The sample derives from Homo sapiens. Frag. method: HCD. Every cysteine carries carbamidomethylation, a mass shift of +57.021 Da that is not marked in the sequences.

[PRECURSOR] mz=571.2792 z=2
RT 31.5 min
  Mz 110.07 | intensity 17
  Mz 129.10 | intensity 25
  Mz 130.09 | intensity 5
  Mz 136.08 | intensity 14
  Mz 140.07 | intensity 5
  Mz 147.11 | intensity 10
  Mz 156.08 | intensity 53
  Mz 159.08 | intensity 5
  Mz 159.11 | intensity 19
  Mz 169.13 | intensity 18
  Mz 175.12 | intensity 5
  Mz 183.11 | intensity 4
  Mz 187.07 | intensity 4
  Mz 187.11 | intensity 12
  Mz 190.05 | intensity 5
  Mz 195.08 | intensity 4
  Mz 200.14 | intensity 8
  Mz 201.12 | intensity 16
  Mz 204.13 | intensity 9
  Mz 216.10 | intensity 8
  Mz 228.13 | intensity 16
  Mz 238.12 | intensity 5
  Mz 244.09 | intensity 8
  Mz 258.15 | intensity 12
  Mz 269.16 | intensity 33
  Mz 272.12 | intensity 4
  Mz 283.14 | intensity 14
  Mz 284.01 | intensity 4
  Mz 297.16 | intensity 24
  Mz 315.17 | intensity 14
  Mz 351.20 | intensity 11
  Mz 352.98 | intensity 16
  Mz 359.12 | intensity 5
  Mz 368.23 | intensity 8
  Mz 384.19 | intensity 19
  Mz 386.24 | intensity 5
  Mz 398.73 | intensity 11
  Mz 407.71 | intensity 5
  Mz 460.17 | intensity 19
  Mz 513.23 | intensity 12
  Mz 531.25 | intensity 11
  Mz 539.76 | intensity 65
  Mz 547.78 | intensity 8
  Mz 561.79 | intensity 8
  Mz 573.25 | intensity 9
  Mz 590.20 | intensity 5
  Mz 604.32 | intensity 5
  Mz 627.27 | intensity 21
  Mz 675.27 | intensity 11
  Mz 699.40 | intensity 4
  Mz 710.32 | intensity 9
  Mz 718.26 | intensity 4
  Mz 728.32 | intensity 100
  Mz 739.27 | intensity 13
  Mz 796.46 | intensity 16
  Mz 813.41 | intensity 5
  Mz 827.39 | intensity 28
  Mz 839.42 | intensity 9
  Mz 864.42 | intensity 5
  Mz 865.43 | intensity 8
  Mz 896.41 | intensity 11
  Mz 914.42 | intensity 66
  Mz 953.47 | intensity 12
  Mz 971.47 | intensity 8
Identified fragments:
- y1, 156.08
- y2, 269.16
- y3, 384.19
- y4, 513.23
- y5, 627.27
- y6, 728.32
- y7, 827.39
- y8, 914.42
- b3, 228.13
- b4, 315.17
- y6-18, 710.32
- y8-18, 896.41
- b4-18, 297.16
- a3, 200.14
- internal SV-28, 159.11
- internal IS-18, 183.11
- internal SV, 187.11
- internal IS, 201.12
- internal TN, 216.10
- internal NE, 244.09
- internal GIS, 258.15
- internal NED, 359.12
- internal TNED, 460.17
- immonium H, 110.07
Sequences that fit: {"GGISVTNEDLH": "secure, 99%"}
Monoisotopic mass: 1140.5411 Da; Intensity explained: 57%; Bonds covered: 8 of 10; Protein match: Sentrin-specific protease 6 (SENP6, Q9GZR1); Order not shown by the fragments: G1-I3